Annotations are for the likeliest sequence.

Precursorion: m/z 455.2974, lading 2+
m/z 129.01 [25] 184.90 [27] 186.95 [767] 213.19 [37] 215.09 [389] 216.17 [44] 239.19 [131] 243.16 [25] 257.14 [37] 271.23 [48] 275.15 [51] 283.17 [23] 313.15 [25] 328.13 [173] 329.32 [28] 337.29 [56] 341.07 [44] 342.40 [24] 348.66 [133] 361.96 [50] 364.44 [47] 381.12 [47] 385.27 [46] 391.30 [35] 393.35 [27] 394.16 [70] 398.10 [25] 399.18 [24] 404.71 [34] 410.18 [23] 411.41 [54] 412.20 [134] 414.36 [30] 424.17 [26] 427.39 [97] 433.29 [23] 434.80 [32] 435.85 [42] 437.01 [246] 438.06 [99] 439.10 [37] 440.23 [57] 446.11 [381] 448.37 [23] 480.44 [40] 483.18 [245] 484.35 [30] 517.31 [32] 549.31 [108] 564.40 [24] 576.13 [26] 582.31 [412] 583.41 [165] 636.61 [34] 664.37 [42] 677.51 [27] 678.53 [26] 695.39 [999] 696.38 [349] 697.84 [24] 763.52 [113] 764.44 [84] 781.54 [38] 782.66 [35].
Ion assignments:
275.15: y2 +KK
412.20: y3 +H
483.18: y4 +A
582.31: y5 +V
695.39: y6 +I
348.66: y6²⁺
215.09: b2 +TI
328.13: b3 +I
427.39: b4 +V
763.52: b7 +AHK
129.01: y1-H2O
257.14: y2-H2O
394.16: y3-H2O
186.95: a2
446.11: parent-H2O²⁺
484.35: y4 13C
583.41: y5 13C
696.38: y6 13C
Putative IDs:
* TIIVAHKK, probability 99%
Elemental formula: C42H76N12O10
Cleavages seen: 6 of 7
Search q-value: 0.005
Species: Mus musculus
Precursor neutral mass: 908.580 Da

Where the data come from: Source organism: Mus musculus. The proteins had been digested by trypsin. Source instrument: LTQ Orbitrap. Fragment masses are of low resolution, good to about 0.5 m/z.